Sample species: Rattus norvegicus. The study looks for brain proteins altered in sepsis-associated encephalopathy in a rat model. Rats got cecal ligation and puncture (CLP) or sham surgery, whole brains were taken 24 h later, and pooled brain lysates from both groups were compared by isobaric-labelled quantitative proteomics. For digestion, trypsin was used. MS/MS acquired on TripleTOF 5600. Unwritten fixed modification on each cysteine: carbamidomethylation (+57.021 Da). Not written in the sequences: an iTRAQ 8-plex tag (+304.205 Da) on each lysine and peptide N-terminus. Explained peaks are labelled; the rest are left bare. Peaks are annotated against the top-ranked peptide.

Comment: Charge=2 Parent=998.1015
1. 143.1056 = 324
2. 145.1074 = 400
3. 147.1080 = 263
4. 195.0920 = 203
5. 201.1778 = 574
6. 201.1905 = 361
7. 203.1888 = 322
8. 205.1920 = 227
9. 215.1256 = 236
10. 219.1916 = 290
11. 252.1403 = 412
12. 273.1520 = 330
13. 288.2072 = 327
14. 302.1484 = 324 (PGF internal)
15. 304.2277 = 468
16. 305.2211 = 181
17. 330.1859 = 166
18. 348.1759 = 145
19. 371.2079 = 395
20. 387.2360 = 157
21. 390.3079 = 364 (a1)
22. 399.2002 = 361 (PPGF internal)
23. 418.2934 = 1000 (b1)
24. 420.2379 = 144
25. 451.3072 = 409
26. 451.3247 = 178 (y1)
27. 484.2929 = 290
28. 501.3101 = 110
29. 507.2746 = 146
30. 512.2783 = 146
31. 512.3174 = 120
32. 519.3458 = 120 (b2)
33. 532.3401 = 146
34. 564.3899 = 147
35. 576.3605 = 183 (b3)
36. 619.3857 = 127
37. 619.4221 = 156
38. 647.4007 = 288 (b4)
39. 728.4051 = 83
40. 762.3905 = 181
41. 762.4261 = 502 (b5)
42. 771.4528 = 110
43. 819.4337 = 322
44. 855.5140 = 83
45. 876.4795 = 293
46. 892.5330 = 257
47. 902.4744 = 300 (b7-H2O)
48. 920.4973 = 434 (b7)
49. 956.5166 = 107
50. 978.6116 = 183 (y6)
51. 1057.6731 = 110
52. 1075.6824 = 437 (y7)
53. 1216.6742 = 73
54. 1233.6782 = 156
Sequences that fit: {"LTGADGTPPGFLLK": "99%"}
Modifications: only the fixed ones | Elemental formula: C78[13C]14H151N21[15N]2O25 | Calculated mass: 1994.1662 Da | Precursor error: +11.2 ppm | Matched intensity: 33% | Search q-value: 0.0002 | Protein: Mitochondrial 2-oxoglutarate/malate carrier protein (Slc25a11, P97700) | Observed mass: 1994.188 Da | Order not fixed by the main ion series: G6-T7, P9-L13